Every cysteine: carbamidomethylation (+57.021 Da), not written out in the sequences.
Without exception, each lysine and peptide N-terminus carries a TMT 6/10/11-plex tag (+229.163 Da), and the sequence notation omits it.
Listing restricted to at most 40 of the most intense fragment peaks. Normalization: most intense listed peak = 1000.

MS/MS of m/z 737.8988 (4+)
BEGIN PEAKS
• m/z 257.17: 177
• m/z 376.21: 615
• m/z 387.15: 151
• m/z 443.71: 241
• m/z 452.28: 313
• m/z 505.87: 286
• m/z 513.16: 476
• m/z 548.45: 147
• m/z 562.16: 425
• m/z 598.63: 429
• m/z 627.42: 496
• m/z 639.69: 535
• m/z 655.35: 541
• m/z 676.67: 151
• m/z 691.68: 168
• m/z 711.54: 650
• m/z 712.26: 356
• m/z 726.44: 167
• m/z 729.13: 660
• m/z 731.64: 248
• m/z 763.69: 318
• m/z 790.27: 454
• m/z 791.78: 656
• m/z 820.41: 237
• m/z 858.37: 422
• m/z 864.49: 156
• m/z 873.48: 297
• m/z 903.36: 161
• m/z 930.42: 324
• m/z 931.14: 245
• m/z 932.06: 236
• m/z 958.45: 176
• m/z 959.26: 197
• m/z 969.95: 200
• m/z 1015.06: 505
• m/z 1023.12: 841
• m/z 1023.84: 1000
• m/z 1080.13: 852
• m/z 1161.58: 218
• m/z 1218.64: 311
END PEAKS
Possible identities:
* KYPYLWLCYNGEIYNHK 99%
Precursor mass error: -0.1 ppm
Explained intensity: 63%
Source protein: Asparagine synthetase [glutamine-hydrolyzing] (Asns, Q61024)
Residues the ladder does not order: K1-Y4
Fragment assignments: {"y2(2+)": 257.17, "y1": 376.21, "y5(2+)": 452.28, "b4(2+)": 505.87, "y2": 513.16, "b5(2+)": 562.16, "y3": 627.42, "b6(2+)": 655.35, "b7(2+)": 712.26, "y10(2+)": 763.69, "y4": 790.27, "b8(2+)": 791.78, "y11(2+)": 820.41, "b16(3+)": 858.37, "b9-H2O(2+)": 864.49, "b9(2+)": 873.48, "y5": 903.36, "b10(2+)": 930.42, "b11(2+)": 959.26, "y13(2+)": 969.95, "b12(2+)": 1023.84, "b13(2+)": 1080.13, "b14(2+)": 1161.58, "b15(2+)": 1218.64}

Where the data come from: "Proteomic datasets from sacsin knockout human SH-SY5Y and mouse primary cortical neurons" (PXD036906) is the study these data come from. The sample analysed here came from Mus musculus. The proteins were cleaved with trypsin. Dissociation method: CID. Low-resolution MS/MS; allow 0.5 m/z on fragment masses.